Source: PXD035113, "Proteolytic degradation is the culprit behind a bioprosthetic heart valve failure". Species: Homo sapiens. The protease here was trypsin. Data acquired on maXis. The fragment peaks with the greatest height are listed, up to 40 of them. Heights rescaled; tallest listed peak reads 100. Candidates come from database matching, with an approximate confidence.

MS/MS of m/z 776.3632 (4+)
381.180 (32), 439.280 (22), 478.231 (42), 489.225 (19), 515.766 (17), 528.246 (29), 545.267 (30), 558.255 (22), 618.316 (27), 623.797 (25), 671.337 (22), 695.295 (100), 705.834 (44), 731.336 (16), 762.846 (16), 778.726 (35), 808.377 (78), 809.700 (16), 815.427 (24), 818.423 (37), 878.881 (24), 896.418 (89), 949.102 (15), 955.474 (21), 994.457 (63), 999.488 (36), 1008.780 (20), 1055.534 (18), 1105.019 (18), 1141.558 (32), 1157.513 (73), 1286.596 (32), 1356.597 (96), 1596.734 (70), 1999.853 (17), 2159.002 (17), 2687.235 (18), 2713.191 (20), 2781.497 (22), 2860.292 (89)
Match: ELSSFIDKGQELC(cam)ADYSENTFTEYKK - low
Neutral mass: 3101.424 Da
Peak identities: y24 (2860.292), y9-H2O (1141.558), y10^2 (623.797), y6 (815.427), y8^2 (515.766), y12^2 (762.846)